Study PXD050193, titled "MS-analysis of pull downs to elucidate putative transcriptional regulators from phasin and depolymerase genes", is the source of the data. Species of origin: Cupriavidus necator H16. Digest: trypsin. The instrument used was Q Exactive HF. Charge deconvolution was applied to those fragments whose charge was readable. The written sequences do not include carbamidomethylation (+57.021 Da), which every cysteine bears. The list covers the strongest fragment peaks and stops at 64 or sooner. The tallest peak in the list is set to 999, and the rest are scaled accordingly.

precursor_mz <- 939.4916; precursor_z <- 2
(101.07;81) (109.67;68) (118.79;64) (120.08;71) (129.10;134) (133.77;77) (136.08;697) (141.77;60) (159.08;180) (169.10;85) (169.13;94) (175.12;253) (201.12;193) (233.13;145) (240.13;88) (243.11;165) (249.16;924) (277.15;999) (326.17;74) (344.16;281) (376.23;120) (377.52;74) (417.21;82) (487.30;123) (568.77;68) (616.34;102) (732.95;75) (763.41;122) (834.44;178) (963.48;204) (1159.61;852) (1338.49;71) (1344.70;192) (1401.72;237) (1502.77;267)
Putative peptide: YLVTGGQPVEAFEQAIR
Confidence: 99%
PTMs: none | Elemental formula: C85H132N22O26 | Monoisotopic mass: 1876.9683 Da | Error: +0.2 ppm | Explained intensity: 84% | Bonds covered: 11 of 16 | Organism: Cupriavidus necator | Neutral mass: 1876.969 Da
Fragment annotation:
101.07 imm Q
120.08 imm F
136.08 imm Y
159.08 TG internal
175.12 y1
201.12 VT internal
243.11 GGQ internal
249.16 a2
277.15 b2
326.17 PVE internal
344.16 TGGQ internal
376.23 b3
487.30 y4
616.34 y5
763.41 y6
834.44 y7
963.48 y8
1159.61 y10
1344.70 y12
1401.72 y13
1502.77 y14